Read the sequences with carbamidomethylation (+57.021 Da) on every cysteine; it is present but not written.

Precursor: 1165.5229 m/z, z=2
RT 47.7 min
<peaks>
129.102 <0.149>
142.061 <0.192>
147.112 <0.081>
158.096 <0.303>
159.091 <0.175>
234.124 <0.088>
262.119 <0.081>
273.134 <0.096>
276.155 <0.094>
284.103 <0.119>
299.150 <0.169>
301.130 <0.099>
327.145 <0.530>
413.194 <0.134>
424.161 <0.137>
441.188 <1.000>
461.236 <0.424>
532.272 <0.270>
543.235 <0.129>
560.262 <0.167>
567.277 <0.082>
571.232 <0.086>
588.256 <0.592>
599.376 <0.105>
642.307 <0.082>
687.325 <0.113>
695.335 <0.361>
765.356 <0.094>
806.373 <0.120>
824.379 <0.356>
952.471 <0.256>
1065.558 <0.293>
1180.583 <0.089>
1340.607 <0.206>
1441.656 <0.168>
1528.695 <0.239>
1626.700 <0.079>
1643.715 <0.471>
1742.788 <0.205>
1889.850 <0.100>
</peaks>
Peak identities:
* 129.102 = y(1)-H2O
* 147.112 = y(1)
* 159.091 = immonium W
* 234.124 = internal-NF-CO
* 262.119 = internal-NF
* 273.134 = internal-WN-CO
* 276.155 = y(2)
* 299.150 = a(2)
* 301.130 = internal-WN
* 327.145 = b(2)
* 413.194 = a(3)
* 424.161 = b(3)-NH3
* 441.188 = b(3)
* 461.236 = y(4)
* 532.272 = y(5)
* 560.262 = a(4)
* 571.232 = b(4)-NH3
* 588.256 = b(4)
* 687.325 = b(5)
* 695.335 = y(6)
* 806.373 = y(7)-H2O
* 824.379 = y(7)
* 952.471 = y(8)
* 1065.558 = y(9)
* 1180.583 = y(10)
* 1340.607 = y(11)
* 1441.656 = y(12)
* 1528.695 = y(13)
* 1626.700 = y(14)-NH3
* 1643.715 = y(14)
* 1742.788 = y(15)
* 1889.850 = y(16)
Best hit: [+26.0157]-NWNFVDSTCDLKEYAGQEK [moderate, 75%] or another sequence or form [very weak, 25%]
Precursor neutral mass: 2329.031 Da

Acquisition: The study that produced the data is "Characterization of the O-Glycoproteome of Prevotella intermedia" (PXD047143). The sample originates from Prevotella intermedia ATCC 25611 = DSM 20706. The sample: strain: ATCC 25611. The sample was digested using trypsin. The instrument was Orbitrap Fusion Lumos.